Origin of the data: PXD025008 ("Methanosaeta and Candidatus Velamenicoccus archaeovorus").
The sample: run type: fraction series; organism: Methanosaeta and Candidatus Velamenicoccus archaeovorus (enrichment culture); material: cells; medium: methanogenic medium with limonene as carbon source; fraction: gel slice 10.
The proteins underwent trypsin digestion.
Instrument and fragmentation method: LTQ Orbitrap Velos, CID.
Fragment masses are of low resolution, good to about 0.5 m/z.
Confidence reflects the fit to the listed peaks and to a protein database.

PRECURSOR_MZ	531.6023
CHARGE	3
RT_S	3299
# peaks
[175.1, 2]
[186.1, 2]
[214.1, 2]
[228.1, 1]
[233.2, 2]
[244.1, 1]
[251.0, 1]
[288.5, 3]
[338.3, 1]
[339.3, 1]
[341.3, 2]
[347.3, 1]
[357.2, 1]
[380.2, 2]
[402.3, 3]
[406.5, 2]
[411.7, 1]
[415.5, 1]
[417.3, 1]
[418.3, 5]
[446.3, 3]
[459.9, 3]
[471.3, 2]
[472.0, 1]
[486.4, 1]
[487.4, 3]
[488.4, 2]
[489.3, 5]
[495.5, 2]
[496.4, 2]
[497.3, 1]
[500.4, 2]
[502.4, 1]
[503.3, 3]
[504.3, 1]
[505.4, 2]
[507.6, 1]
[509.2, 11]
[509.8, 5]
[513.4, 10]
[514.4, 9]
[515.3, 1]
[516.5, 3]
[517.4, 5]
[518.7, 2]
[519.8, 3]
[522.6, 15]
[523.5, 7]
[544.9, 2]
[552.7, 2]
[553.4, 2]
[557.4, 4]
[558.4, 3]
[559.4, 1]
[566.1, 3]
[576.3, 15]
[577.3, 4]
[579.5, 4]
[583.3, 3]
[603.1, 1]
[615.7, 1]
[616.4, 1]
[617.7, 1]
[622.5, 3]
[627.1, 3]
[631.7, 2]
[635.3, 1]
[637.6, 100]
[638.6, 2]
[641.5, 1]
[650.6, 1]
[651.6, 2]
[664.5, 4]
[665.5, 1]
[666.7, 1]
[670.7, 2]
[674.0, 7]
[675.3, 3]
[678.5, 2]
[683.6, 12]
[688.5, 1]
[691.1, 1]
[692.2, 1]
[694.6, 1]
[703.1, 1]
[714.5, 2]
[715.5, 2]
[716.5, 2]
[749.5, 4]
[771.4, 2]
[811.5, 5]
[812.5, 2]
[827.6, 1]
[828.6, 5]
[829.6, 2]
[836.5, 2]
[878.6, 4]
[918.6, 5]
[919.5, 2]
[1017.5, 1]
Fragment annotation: 418.3: y3 +QDR, 489.3: y4 +A, 576.3: y5 +S, 675.3: y6 +V, 627.1: y11++, 683.6: y12++ +I, 918.6: b8, 459.9: b8++, 509.2: b9++ +V, 513.4: a5, 577.3: y5 M+1, 919.5: b8 M+1
Best hit: NLIEATEFVSAQDR
Match probability: 0.99
Modified residues: none
Formula: C68H109N19O25
Order not fixed by the main ion series: N1-L2, E4-F8, Q12-R14